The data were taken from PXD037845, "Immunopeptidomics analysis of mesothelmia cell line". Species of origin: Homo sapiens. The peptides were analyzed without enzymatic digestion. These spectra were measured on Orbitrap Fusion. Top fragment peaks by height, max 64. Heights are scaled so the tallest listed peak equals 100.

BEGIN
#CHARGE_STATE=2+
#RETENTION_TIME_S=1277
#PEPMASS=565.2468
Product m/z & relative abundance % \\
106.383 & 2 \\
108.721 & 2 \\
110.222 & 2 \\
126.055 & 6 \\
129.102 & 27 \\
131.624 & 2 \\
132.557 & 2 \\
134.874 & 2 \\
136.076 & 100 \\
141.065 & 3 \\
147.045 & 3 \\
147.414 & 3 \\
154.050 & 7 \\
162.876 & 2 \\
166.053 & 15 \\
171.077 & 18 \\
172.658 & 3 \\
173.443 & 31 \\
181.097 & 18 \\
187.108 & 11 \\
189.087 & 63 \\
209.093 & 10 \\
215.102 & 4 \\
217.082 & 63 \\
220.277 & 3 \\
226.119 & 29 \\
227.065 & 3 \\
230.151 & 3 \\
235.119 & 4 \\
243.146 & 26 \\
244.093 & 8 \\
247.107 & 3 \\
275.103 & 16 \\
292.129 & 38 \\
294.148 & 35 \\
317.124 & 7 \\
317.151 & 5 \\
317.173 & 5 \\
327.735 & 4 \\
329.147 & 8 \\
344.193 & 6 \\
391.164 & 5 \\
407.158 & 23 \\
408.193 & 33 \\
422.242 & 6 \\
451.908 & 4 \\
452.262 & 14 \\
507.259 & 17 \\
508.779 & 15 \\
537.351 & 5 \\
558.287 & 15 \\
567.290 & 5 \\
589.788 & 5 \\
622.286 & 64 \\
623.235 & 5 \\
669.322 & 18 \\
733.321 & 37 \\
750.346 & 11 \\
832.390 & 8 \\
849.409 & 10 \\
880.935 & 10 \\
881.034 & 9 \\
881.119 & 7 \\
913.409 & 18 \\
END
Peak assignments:
166.053  y1 +M(ox)
294.148  y2 +K
408.193  y3 +N
507.259  y4 +V
622.286  y5 +D
750.346  y6 +Q
913.409  y7 +Y
217.082  b2 +SE
623.235  b5 +YQD
230.151  y2-CH4SO
344.193  y3-CH4SO
391.164  y3-NH3
558.287  y5-CH4SO
733.321  y6-NH3
849.409  y7-CH4SO
189.087  a2
187.108  int DV-CO
215.102  int DV
243.146  int NK
244.093  int QD
292.129  int YQ
329.147  int DVN
407.158  int YQD
136.076  imm. Y
Leading candidate: SEYQDVNKM(ox)
Estimated probability: 99%
Mods: oxidation on M9
Elemental formula: C46H72N12O19S
Error: +2.9 ppm
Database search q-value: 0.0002
From protein: Rho GTPase-activating protein 44 (ARHGAP44, Q17R89)
Precursor neutral mass: 1128.479 Da